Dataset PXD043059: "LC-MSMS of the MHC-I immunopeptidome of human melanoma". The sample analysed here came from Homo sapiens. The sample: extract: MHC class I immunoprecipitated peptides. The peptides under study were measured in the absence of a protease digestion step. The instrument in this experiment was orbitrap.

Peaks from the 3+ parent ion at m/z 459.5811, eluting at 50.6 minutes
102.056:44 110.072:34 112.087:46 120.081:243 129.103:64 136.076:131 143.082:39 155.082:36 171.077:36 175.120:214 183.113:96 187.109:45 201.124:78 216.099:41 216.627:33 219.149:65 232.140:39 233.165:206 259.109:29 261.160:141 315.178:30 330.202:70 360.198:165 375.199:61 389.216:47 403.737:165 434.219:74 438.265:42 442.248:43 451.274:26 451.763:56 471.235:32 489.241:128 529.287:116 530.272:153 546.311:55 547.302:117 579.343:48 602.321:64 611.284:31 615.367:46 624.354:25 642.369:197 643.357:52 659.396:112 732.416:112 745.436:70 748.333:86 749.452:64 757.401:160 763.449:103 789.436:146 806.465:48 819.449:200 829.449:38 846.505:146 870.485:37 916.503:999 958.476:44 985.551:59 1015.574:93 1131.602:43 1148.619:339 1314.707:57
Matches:
1. EVYRLNLEQGR | 0.99
Formula: C59H97N19O19
Precursor error: +0.5 ppm
Share of listed intensity explained: 29%
Bond coverage: 9 of 10
Source protein: Nucleolar protein 10 (NOL10, Q9BSC4)
Location: 157-167
Species: Homo sapiens
Measured neutral mass: 1375.721 Da
Labelled peaks:
y1: 175.120
y2: 232.140
y3: 360.198
y4: 489.241
y5: 602.321
y7: 829.449
y8: 985.551
y9: 1148.619
y10²⁺: 624.354
y4-H2O: 471.235
y9-NH3: 1131.602
b4-H2O: 530.272
b5-H2O: 643.357
b6-H2O: 757.401
b7-H2O: 870.485
a1: 102.056
a2: 201.124
imm. R-NH3: 112.087
imm. Y: 136.076